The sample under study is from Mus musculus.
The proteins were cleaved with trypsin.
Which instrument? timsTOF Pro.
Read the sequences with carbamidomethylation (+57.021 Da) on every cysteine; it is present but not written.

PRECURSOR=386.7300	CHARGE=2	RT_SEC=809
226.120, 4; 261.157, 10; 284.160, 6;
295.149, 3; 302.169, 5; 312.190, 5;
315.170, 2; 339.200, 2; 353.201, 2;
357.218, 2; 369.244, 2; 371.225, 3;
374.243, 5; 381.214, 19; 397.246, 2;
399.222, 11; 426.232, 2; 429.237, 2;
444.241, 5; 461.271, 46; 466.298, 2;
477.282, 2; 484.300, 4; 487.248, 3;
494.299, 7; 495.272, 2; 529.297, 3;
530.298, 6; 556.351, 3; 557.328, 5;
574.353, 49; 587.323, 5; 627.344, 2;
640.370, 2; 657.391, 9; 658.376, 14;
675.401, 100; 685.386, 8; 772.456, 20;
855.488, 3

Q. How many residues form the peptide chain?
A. Length: 7 residues.

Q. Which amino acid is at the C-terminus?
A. K (lysine).

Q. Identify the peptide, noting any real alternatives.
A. PTISINK
Confidence in the match: very strong, 99%
Alternative assignments: nothing close

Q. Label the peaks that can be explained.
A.
| m/z | ion |
|---|---|
| 261.157 | y2 |
| 374.243 | y3 |
| 461.271 | y4 |
| 574.353 | y5 |
| 675.401 | y6 |
| 312.190 | b3 |
| 399.222 | b4 |
| 444.241 | y4-NH3 |
| 556.351 | y5-H2O |
| 557.328 | y5-NH3 |
| 657.391 | y6-H2O |
| 658.376 | y6-NH3 |
| 381.214 | b4-H2O |
| 494.299 | b5-H2O |
| 371.225 | a4 |
| 772.456 | p |
| 284.160 | internal TIS-H2O |
| 302.169 | internal TIS |

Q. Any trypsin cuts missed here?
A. Count: 0.

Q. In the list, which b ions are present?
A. b3 and b4.